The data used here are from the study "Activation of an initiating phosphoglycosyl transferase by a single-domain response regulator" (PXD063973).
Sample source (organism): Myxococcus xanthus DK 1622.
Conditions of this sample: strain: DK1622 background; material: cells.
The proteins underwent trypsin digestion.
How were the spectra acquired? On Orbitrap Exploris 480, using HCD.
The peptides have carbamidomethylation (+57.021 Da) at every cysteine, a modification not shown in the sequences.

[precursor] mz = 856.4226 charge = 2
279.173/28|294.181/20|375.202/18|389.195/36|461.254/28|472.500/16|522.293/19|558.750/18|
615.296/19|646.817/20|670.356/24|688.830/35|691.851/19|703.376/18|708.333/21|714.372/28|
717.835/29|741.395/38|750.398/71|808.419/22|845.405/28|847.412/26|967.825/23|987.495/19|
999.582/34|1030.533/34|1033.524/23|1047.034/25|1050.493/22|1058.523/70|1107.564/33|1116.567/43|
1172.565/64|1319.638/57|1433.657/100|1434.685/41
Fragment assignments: y2 +LF at 279.17 | b3 +TMR at 389.20 | b5 +PE at 615.30 | b6 +V at 714.37 | b7 +M at 845.41 | b10 +GGV at 1058.52 | b12 +GG at 1172.57 | b13 +F at 1319.64 | b14++ +G at 688.83 | b15 +G at 1433.66 | b15-H2O++ at 708.33 | prec-H2O++ at 847.41
First choice: TMRPEVMGGVGGFGGLF (99%)
Mods: none | Chemical formula: C76H118N20O21S2 | Mass error: +4.9 ppm | Bonds covered: 9 of 16 | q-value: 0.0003 | Taxon: Myxococcus xanthus | Precursor neutral mass: 1710.831 Da | Cleavage: one end was not made by the enzyme | Order taken from the database: T1-R3, P4-E5, G8-V10, L16-F17